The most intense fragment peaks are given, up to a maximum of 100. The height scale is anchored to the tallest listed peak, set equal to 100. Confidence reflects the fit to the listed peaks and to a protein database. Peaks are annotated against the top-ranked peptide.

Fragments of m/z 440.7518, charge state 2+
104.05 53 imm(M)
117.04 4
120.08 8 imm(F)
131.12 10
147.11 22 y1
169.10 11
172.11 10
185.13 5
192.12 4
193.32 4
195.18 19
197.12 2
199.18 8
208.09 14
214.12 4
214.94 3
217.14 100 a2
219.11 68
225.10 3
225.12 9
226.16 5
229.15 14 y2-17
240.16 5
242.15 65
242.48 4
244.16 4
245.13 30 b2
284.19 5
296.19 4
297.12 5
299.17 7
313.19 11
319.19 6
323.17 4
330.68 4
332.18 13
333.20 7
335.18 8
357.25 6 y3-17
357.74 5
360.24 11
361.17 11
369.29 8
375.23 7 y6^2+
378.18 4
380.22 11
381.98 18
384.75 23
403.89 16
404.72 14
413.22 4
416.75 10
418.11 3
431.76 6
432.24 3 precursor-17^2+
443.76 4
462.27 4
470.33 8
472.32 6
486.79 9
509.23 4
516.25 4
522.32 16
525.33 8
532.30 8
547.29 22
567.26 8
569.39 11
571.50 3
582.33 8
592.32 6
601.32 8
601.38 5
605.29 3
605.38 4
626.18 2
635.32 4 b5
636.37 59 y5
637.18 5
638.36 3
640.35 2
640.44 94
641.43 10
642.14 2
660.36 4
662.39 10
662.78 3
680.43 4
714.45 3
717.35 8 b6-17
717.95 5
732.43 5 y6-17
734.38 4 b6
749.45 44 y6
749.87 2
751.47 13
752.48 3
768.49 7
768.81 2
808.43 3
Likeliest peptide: MLFDKVK
Match probability: 80%
Neutral mass: 879.489 Da

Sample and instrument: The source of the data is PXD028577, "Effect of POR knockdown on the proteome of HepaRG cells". The specimen is from Homo sapiens. Sample details: strain: HepaRG; material: differentiated HepaRG cells. The protease used was trypsin. Acquired on 6550 iFunnel Q-TOF LC/MS.